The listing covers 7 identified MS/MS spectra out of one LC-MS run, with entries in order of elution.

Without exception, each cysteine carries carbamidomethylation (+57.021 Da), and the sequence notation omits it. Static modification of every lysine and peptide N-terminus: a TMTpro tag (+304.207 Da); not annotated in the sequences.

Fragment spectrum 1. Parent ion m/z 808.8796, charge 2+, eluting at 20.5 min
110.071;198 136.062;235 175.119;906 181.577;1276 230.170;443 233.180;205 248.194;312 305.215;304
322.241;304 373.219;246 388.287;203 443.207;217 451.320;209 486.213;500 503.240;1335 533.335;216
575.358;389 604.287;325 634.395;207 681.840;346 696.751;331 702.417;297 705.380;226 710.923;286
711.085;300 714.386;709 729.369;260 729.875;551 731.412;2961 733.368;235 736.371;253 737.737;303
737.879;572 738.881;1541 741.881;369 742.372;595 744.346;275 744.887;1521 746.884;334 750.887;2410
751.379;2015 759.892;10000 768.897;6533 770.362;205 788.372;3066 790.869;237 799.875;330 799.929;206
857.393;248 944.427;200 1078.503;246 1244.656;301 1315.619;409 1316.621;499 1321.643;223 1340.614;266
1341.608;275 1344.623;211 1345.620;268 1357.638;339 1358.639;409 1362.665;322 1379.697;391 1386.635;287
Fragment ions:
175.119  y1
503.240  y4
604.287  y5
788.372  y7
575.358  b3
486.213  y4-NH3
770.362  y7-H2O
857.393  y8-H3PO4
944.427  y9-H3PO4
731.412  b5-H3PO4
759.892  prec-H3PO4^2+
799.875  prec-H2O^2+
305.215  cleaved tag
Best match: GGRSS[Phospho]PSTPACR (prob. 95%)
Calculated mass: 1615.7462 Da | Source protein: Chromatin assembly factor 1 subunit A (Chaf1a, Q9QWF0) | Taxon: Mus musculus

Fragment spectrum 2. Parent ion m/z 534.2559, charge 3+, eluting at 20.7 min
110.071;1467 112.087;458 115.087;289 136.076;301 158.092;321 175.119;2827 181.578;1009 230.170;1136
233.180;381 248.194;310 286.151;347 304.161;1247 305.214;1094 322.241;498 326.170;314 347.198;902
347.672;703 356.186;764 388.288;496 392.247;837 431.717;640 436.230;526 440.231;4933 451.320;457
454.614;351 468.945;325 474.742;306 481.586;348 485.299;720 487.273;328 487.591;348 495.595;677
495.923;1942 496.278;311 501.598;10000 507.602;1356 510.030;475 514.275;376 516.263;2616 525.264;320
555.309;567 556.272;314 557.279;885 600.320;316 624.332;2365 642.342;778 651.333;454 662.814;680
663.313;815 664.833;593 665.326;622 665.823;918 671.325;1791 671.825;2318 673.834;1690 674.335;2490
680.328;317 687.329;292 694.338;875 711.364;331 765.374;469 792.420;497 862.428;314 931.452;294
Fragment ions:
175.119  y1
304.161  y2
711.364  y5
356.186  y5^2+
440.231  y7^2+
392.247  b1
555.309  b2
158.092  y1-NH3
286.151  y2-H2O
557.279  y4-NH3
694.338  y5-NH3
347.672  y5-NH3^2+
765.374  y6-NH3
862.428  y7-NH3
431.717  y7-NH3^2+
474.742  y8-H3PO4^2+
556.272  y9-H3PO4^2+
624.332  b3-H3PO4
792.420  b5-H3PO4
600.320  b8-H3PO4^2+
664.833  b9-H3PO4^2+
501.598  prec-H3PO4^3+
110.071  imm(H)
112.087  imm(R-NH3)
136.076  imm(Y)
305.214  cleaved tag
Best match: SYS[Phospho]PAHNRER (prob. 99%)
Calculated mass: 1599.7480 Da | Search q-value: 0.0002 | Source protein: Thyroid hormone receptor-associated protein 3 (Thrap3, Q569Z6) | Taxon: Mus musculus

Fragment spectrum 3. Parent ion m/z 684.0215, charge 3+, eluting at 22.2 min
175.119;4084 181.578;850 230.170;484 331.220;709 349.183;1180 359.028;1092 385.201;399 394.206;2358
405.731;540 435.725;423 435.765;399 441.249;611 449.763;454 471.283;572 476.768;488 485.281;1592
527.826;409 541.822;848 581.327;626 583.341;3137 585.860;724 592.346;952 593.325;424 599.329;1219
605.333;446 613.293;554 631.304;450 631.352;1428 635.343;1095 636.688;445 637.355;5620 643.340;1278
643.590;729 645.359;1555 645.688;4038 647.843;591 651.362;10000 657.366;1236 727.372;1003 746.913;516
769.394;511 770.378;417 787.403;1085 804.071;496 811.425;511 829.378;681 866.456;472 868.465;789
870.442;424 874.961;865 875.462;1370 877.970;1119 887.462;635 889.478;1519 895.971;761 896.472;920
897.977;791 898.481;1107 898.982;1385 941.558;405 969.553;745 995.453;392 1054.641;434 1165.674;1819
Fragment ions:
175.119  y1
331.220  y2
787.403  y6
394.206  y6^2+
449.763  b6^2+
969.553  b7
485.281  b7^2+
541.822  b8^2+
769.394  y6-H2O
770.378  y6-NH3
385.201  y6-H2O^2+
870.442  y7-H3PO4
435.725  y7-H3PO4^2+
405.731  b5-NH3^2+
441.249  b6-NH3^2+
476.768  b7-NH3^2+
1165.674  b9-H3PO4
583.341  b9-H3PO4^2+
746.913  b12-H3PO4^2+
889.478  b14-H3PO4^2+
941.558  a7
651.362  prec-H3PO4^3+
613.293  internal-PTEER
Best match: HRATGAALT[Phospho]PTEERR (prob. 99%)
Calculated mass: 2049.0441 Da | Source protein: Unconventional myosin-IXb (Myo9b, Q9QY06) | Taxon: Mus musculus

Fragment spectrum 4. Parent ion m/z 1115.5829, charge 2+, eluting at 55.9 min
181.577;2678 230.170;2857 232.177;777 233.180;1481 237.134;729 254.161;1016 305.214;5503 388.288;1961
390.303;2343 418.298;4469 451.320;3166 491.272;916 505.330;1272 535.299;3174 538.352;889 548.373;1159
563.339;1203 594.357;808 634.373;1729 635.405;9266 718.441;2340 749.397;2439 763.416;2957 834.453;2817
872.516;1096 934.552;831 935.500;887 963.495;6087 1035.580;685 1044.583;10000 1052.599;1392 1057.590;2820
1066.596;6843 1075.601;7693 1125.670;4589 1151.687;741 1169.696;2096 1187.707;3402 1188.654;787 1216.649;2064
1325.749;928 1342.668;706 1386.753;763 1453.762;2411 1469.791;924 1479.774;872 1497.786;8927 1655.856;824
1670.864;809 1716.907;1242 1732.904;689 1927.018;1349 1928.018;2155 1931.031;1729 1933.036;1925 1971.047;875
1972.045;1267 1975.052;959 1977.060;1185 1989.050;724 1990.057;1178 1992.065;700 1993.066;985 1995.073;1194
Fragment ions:
451.320  y1
538.352  y2
635.405  y3
418.298  b1
505.330  b2
634.373  b3
763.416  b4
834.453  b5
963.495  b6
1216.649  b8
718.441  y4-H3PO4
1169.696  y8-H3PO4
1497.786  b11-H3PO4
749.397  b11-H3PO4^2+
390.303  a1
935.500  a6
1188.654  a8
1066.596  prec-H3PO4^2+
254.161  internal-PR
305.214  cleaved tag
Best match: LSEEAEPRPTT[Phospho]PSK (prob. 98%)
Calculated mass: 2229.1539 Da | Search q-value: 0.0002 | Source protein: Serine/threonine-protein kinase 10 (Stk10, O55098) | Taxon: Mus musculus

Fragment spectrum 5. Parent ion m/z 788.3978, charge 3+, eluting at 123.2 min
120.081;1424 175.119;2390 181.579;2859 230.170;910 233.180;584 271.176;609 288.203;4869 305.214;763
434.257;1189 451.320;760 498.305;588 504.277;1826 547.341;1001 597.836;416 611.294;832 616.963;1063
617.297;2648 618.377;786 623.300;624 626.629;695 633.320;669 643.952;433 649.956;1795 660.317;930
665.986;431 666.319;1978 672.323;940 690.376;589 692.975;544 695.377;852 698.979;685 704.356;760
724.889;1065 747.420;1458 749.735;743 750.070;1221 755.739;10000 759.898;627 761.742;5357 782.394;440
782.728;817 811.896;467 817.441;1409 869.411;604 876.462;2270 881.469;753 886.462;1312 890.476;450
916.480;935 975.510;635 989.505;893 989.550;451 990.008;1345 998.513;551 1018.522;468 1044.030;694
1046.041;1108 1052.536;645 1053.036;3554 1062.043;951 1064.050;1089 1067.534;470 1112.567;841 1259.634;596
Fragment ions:
175.119  y1
288.203  y2
504.277  y4
633.320  y5
704.356  y6
817.441  y7
434.257  b1
547.341  b2
618.377  b3
747.420  b4
876.462  b5
989.550  b6
690.376  b9^2+
271.176  y2-NH3
886.462  y8-H3PO4
695.377  y12-H3PO4^2+
759.898  y13-H3PO4^2+
916.480  y16-H3PO4^2+
724.889  b10-H3PO4^2+
881.469  b13-H3PO4^2+
989.505  b15-H3PO4^2+
1046.041  b16-H3PO4^2+
755.739  prec-H3PO4^3+
782.394  prec-H2O^3+
782.728  prec-NH3^3+
120.081  imm(F)
305.214  cleaved tag
990.008  b15-H3PO4^2+ M+1
Best match: EIAEELFSRS[Phospho]LAESELR (prob. 98%)
Calculated mass: 2362.1742 Da | Source protein: AMP deaminase 2 (Ampd2, Q9DBT5) | Taxon: Mus musculus

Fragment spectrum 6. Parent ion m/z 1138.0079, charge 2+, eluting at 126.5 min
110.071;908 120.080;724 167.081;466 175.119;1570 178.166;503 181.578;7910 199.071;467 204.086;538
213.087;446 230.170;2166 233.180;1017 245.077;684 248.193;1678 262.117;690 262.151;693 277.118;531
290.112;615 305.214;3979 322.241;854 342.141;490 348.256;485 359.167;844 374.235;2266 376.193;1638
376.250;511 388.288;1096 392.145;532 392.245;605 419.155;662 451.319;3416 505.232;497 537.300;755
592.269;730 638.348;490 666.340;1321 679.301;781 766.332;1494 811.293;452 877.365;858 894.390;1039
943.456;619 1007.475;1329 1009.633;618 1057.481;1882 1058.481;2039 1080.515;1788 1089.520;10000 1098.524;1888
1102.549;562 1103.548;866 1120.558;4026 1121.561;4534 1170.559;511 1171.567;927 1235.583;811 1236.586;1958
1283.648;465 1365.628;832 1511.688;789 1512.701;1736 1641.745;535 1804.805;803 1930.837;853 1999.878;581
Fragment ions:
175.119  y1
262.151  y2
376.193  y3
505.232  y4
592.269  y5
679.301  y6
766.332  y7
894.390  y8
1007.475  y9
1120.558  y10
1235.583  y11
1511.688  y13
359.167  y3-NH3
877.365  y8-NH3
1102.549  y10-H2O
537.300  b2-H3PO4
666.340  b3-H3PO4
1057.481  b6-H3PO4
1170.559  b7-H3PO4
1283.648  b8-H3PO4
392.145  internal-FED
120.080  imm(F)
305.214  cleaved tag
1058.481  b6-H3PO4 M+1
1121.561  y10 M+1
Best match: S[Phospho]YEFEDLLQSSSENSR (prob. 99%)
Calculated mass: 2274.0014 Da | Source protein: DENN domain-containing protein 2A (Dennd2a, Q8C4S8) | Taxon: Mus musculus

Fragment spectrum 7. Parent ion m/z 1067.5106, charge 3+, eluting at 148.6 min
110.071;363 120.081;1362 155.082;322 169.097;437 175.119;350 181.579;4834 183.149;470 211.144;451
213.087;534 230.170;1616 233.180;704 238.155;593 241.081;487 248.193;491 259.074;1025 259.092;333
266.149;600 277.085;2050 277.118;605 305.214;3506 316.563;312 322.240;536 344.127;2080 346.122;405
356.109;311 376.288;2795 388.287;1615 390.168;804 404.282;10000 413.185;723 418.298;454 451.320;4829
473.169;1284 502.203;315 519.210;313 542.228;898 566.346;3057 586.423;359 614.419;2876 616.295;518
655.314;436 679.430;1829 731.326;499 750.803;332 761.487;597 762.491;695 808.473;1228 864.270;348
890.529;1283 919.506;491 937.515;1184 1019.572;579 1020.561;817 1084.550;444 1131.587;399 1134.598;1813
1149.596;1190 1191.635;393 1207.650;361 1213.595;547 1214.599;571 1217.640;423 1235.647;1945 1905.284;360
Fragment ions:
451.320  y1
566.346  y2
679.430  y3
808.473  y4
937.515  y5
1084.550  y6
1213.595  y7
404.282  b1
614.419  b3
761.487  b4
890.529  b5
1019.572  b6
1134.598  b7
1235.647  b8
919.506  y5-H2O
1149.596  y7-CH4SO
1217.640  b8-H2O
376.288  a1
586.423  a3
1207.650  a8
183.149  internal-PI-CO
211.144  internal-PI
241.081  internal-EE-H2O
259.074  internal-M[Oxidation]E-H2O
259.092  internal-EE
277.085  internal-M[Oxidation]E
277.118  internal-FE
346.122  internal-EDT
390.168  internal-M[Oxidation]EI
519.210  internal-M[Oxidation]EIE
616.295  internal-PIFEE
731.326  internal-PIFEED
120.081  imm(F)
305.214  cleaved tag
1214.599  y7 M+1
Best match: VPIFEEDTPS[Phospho]VM[Oxidation]EIEM[Oxidation]EELDK (prob. 95%); else VPIFEEDT[Phospho]PSVM[Oxidation]EIEM[Oxidation]EELDK (prob. 5%)
Calculated mass: 3199.5091 Da | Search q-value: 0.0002 | Source protein: Transmembrane protein 154 (Tmem154, Q8C4Q9) | Taxon: Mus musculus

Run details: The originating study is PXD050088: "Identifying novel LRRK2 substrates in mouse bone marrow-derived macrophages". The specimen is from Mus musculus. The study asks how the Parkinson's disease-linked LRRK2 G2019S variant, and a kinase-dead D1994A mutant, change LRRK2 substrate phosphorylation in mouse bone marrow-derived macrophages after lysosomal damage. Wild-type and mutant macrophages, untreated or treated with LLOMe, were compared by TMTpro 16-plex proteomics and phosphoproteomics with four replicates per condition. Protease for the digest: trypsin. MS/MS on Orbitrap Eclipse, fragmentation by HCD.